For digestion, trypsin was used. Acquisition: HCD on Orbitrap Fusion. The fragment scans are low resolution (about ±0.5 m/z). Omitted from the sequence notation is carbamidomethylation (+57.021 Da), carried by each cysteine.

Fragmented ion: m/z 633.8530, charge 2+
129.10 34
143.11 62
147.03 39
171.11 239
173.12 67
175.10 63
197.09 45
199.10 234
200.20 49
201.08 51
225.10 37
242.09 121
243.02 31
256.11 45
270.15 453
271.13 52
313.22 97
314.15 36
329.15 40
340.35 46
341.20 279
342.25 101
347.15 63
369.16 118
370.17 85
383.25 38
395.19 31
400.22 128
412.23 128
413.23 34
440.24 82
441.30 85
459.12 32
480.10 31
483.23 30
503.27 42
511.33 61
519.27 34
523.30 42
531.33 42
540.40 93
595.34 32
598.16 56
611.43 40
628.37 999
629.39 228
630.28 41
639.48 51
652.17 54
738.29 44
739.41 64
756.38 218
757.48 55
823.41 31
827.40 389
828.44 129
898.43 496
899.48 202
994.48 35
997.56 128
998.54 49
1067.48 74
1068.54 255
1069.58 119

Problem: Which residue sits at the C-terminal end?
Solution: Arginine, symbol R.

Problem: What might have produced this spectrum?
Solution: VVAVAAQPMAPGR
Certainty: 99%
Other possibilities: -

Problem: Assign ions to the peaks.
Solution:
171.11: a2
175.10: y1
199.10: b2
242.09: a3
270.15: b3
329.15: y3
341.20: a4
369.16: b4
383.25: y4-NH3
400.22: y4
412.23: a5
440.24: b5
511.33: b6
531.33: y5
628.37: y6
629.39: y6 iso1
639.48: b7
739.41: y7-NH3
756.38: y7
757.48: y7 iso1
827.40: y8
828.44: y8 iso1
898.43: y9
899.48: y9 iso1
997.56: y10
998.54: y10 iso1
1068.54: y11
1069.58: y11 iso1

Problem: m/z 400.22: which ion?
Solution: You are looking at y4 at m/z 400.22, which corresponds to the last 4 residues (APGR), charge 1+.

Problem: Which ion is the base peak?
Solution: For m/z 628.37, the assignment is y6: the last 6 residues (PMAPGR), charge 1+.

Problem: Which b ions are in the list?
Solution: b2, b3, b4, b5, b6 and b7.

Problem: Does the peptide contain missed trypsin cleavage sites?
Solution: There are none.